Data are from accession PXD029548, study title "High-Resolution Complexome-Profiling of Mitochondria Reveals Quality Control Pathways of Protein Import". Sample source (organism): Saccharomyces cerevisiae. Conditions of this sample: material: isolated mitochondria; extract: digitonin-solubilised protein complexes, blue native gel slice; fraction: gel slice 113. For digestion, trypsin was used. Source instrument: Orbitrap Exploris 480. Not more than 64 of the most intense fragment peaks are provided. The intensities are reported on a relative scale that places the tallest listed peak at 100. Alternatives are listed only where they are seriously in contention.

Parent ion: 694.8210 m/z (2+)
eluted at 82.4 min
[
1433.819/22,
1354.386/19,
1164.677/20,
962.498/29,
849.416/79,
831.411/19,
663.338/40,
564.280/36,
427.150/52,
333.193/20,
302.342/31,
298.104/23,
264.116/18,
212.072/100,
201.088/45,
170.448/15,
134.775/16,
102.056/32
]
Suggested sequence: (-17.03)-QDAELGEVSGSWK [very strong, 99%]
Precursor mass error: +1.3 ppm; Share of listed intensity explained: 61%; Cleavages seen: 6 of 12; Source protein: Glutamyl-tRNA(Gln) amidotransferase subunit F, mitochondrial (GTF1, P53260); Taxon: Saccharomyces cerevisiae
Ions assigned:
[
1433.819/22 = n/a,
1354.386/19 = n/a,
1164.677/20 = n/a,
962.498/29 = y9,
849.416/79 = y8,
831.411/19 = y8-H2O,
663.338/40 = y6,
564.280/36 = y5,
427.150/52 = b4,
333.193/20 = y2,
302.342/31 = n/a,
298.104/23 = b3,
264.116/18 = n/a,
212.072/100 = n/a,
201.088/45 = int. AE,
170.448/15 = n/a,
134.775/16 = n/a,
102.056/32 = immonium E
]